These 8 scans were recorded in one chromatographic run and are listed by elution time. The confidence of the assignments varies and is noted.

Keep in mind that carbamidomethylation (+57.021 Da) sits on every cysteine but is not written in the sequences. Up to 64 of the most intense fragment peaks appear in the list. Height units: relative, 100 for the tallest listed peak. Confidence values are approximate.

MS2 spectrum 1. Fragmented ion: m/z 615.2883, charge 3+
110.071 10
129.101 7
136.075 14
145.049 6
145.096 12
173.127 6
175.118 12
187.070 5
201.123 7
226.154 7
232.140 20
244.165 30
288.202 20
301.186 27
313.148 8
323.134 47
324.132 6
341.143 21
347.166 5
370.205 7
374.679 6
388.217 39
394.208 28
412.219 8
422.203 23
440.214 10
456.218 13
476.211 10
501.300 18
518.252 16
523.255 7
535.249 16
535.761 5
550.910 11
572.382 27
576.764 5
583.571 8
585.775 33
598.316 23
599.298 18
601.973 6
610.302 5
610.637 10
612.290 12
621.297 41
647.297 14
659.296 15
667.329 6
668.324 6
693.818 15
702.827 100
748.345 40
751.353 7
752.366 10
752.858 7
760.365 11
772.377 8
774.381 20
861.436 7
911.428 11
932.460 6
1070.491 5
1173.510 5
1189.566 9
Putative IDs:
  EGAT(-h2o)VYATGTHAQVEDGR (confidence 85%)
Error: -3.6 ppm; Taxon: Homo sapiens
Peak labels: y1 (175.118), y2 (232.140), y3 (347.166), y4 (476.211), y7 (774.381), y8 (911.428), y8 2+ (456.218), y10 2+ (535.249), y11 2+ (585.775), y12 2+ (621.297), y13 2+ (702.827), y14 2+ (752.366), b2 (187.070), b4 (341.143), b5 (440.214), b11 (1070.491), y11-H2O 2+ (576.764), y12-H2O 2+ (612.290), y13-H2O 2+ (693.818), b4-H2O (323.134), b5-H2O (422.203), a4 (313.148), a5 (412.219), imm H (110.071), imm Y (136.075)

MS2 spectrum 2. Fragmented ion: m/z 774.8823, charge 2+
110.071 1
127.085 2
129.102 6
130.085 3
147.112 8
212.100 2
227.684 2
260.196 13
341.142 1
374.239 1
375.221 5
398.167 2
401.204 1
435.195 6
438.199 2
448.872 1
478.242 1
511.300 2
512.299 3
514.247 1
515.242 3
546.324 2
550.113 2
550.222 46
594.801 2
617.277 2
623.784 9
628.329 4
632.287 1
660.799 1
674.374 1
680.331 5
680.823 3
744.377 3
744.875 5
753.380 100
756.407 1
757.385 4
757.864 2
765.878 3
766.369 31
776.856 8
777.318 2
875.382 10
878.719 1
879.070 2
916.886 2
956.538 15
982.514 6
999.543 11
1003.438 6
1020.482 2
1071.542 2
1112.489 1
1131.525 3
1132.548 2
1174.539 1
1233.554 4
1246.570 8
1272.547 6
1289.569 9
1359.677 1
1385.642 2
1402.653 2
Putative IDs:
  RYDDPEVQK(carb)DIK (confidence 90%)
Error: -5.1 ppm; Taxon: Homo sapiens
Peak labels: y1 (147.112), y2 (260.196), y3 (375.221), y4 (546.324), y5 (674.374), y8 (999.543), b3 (435.195), b4 (550.222), b7 (875.382), b7 2+ (438.199), b8 (1003.438), b9 (1174.539), b10 (1289.569), b11 (1402.653), y1-H2O (129.102), y1-NH3 (130.085), y8-NH3 (982.514), b10-NH3 (1272.547), b11-NH3 (1385.642), precursor-H2O 2+ (765.878), precursor-NH3 2+ (766.369)

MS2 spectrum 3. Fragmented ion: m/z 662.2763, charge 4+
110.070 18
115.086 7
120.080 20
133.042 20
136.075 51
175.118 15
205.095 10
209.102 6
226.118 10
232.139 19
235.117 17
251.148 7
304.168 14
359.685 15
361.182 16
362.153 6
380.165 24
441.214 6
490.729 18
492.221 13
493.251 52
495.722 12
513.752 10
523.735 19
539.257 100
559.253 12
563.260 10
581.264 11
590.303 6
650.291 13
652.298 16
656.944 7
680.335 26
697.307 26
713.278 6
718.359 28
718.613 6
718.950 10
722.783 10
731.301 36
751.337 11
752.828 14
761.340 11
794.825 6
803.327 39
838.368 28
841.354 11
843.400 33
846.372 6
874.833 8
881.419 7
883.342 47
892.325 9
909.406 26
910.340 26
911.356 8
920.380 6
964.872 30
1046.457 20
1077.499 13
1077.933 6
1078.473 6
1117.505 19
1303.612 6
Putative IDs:
  NQHIPQYCGSCW(ox)AHAS(-h2o)TSAMADR (confidence 35%)
Peak labels: y1 (175.118), y3 (361.182), y4 (492.221), y5 (563.260), y6 (650.291), y7 (751.337), y13 2+ (731.301), y15 2+ (803.327), y16 2+ (883.342), y17 2+ (964.872), y19 3+ (718.613), b3 (380.165), b4 (493.251), b5 (590.303), b6 (718.359), b6 2+ (359.685), b7 (881.419), b7 2+ (441.214), b19 2+ (1077.933), y13-NH3 2+ (722.783), y16-NH3 2+ (874.833), b3-H2O (362.153), internal AH (209.102), internal PQ (226.118), internal HI (251.148), imm H (110.070), imm C(cam) (133.042), imm Y (136.075), y19 3+ isotope (718.950)

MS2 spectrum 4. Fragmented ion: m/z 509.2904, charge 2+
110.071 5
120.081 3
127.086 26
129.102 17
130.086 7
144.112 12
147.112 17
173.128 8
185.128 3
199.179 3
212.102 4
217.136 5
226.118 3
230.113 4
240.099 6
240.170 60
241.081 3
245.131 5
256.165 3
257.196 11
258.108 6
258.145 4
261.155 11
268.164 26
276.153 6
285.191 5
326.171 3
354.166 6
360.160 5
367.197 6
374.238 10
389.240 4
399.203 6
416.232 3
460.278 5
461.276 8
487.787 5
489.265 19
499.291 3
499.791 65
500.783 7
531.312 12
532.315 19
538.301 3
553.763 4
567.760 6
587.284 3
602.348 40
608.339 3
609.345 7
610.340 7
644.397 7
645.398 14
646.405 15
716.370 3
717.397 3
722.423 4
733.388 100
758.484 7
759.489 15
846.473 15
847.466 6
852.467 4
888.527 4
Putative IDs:
  K(carb)LMLDLNK (confidence 90%)
Error: -2.6 ppm; Taxon: Homo sapiens
Peak labels: y1 (147.112), y2 (261.155), y3 (374.238), y4 (489.265), y5 (602.348), y6 (733.388), y6 2+ (367.197), y7 (846.473), b2 (285.191), b3 (416.232), y1-H2O (129.102), y1-NH3 (130.086), b2-NH3 (268.164), b3-NH3 (399.203), a1 (144.112), a2 (257.196), internal LM-CO (217.136), internal LM (245.131), internal MLD (360.160)

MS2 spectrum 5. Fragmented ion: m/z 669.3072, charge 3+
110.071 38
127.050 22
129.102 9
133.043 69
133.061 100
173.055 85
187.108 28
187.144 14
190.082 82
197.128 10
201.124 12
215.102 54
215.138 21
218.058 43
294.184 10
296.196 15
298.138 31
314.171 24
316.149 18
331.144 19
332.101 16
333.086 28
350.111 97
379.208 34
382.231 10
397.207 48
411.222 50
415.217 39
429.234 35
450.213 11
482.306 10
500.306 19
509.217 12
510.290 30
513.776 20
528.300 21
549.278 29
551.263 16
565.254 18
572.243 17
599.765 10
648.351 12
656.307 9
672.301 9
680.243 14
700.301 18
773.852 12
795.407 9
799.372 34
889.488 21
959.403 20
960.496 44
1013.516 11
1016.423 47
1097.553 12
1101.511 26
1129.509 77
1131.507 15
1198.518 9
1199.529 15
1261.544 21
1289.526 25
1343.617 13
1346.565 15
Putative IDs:
  VDVTLPSSYHGAVCGLCGN (confidence 90%)
Error: -1.8 ppm; Taxon: Homo sapiens; Termini: one end was not made by the enzyme
Peak labels: y1 (133.061), y2 (190.082), y3 (350.111), y6 (680.243), b2 (215.102), b3 (314.171), b4 (415.217), b5 (528.300), y2-NH3 (173.055), y3-H2O (332.101), y3-NH3 (333.086), b4-H2O (397.207), b5-H2O (510.290), a2 (187.108), a5 (500.306), internal DVT-H2O (298.138), internal DVT (316.149), internal AVC (331.144), internal DVTL (429.234), internal PSSYH (572.243), imm H (110.071), imm C(cam) (133.043)

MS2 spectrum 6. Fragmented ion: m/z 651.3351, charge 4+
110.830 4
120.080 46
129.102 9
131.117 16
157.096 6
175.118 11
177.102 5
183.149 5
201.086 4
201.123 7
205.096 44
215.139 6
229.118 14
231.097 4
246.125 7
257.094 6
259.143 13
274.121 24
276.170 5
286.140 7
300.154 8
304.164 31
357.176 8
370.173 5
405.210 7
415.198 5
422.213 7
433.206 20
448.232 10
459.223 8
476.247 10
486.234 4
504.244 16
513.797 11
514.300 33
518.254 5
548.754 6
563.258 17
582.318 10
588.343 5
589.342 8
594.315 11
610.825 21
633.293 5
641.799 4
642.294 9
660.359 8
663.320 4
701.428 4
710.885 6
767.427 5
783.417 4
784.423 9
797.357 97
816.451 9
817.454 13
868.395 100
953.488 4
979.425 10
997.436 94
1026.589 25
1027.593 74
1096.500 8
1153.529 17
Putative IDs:
  GQHVPGSPFQFTVGPLGEGGAHK(carb)VR (confidence 25%)
Peak labels: y1 (175.118), y7 (767.427), y9 (953.488), y11 2+ (582.318), y12 2+ (610.825), y13 2+ (660.359), y14 2+ (710.885), y15 2+ (784.423), b4 (422.213), b7 (663.320), b10 2+ (518.254), imm F (120.080)

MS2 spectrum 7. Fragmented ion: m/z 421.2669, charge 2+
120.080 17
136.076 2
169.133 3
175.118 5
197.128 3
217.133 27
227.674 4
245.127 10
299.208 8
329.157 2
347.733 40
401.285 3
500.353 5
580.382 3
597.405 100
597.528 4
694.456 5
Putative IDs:
  FPPVLLR (confidence 99%)
Error: -3.5 ppm; Taxon: Homo sapiens
Peak labels: y1 (175.118), y3 (401.285), y4 (500.353), y5 (597.405), y5 2+ (299.208), y6 (694.456), y6 2+ (347.733), b2 (245.127), y5-NH3 (580.382), a2 (217.133), internal PV-CO (169.133), internal PV (197.128), imm F (120.080)

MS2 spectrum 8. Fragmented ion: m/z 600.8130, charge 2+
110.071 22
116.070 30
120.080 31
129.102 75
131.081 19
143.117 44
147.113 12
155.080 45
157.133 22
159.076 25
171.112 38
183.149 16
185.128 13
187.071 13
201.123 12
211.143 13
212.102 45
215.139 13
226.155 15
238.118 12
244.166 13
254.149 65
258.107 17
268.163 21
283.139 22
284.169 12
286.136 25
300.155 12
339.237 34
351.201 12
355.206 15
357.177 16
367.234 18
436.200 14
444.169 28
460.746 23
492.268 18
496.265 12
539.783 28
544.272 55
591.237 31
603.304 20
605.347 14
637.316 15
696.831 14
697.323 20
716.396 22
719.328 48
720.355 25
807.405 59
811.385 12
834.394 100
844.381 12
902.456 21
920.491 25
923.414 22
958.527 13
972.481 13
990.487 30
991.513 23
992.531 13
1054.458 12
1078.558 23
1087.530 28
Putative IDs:
  IPGVPWCFKP (confidence 99%)
Error: -3.9 ppm; Taxon: Homo sapiens; Termini: one end was not made by the enzyme
Peak labels: y1 (116.070), y2 (244.166), y6 (834.394), y8 (990.487), y9 (1087.530), y9 2+ (544.272), b2 (211.143), b3 (268.163), b4 (367.234), y2-H2O (226.155), a2 (183.149), a4 (339.237), internal PGV (254.149), internal PGVP (351.201), internal CFK (436.200), internal PWC (444.169), internal PWCF (591.237), internal PWCFK (719.328), imm F (120.080)

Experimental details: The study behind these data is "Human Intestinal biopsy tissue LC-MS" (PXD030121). The sample material stems from Homo sapiens. Conditions of this sample: material: colon biopsy tissue; clinical group: severe ulcerative colitis; treatment: none (no infliximab history). Digested with trypsin. Spectra from Orbitrap Exploris 480, fragmentation method HCD.